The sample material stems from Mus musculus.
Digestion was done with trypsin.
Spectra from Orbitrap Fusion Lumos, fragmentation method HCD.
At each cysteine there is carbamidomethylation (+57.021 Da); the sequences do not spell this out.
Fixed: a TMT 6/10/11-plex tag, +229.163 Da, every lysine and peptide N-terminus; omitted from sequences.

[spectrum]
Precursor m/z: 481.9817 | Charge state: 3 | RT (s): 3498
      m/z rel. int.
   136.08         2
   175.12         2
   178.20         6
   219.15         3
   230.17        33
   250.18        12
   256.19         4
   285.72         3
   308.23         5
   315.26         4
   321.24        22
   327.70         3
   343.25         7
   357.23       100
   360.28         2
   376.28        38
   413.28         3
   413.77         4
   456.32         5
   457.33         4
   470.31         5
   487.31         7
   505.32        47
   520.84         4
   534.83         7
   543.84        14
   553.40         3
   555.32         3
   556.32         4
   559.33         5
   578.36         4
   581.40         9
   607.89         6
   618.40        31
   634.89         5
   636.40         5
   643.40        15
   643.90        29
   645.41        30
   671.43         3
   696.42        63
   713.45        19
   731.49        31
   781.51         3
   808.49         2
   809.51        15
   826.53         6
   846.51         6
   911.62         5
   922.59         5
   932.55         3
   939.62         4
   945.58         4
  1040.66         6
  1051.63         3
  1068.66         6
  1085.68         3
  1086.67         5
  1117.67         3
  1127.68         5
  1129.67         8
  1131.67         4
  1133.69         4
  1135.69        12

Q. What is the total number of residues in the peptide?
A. The peptide is 8 residues long.

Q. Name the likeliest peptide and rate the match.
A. IRVDILEK
Chance of being right: 0.99

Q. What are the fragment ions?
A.
ion	m/z
tag ion	230.17
b(2)++	250.18
a(1)	315.26
b(1)	343.25
b(4)++	357.23
y(1)	376.28
b(5)++	413.77
b(6)++	470.31
y(2)-H2O	487.31
y(2)	505.32
b(7)++	534.83
b(3)-NH3	581.40
y(3)	618.40
b(4)-NH3	696.42
b(4)	713.45
y(4)	731.49
b(5)-NH3	809.51
b(5)	826.53
y(5)	846.51
a(6)	911.62
b(6)-NH3	922.59
b(6)	939.62
y(6)	945.58
a(7)	1040.66
b(7)-NH3	1051.63
b(7)	1068.66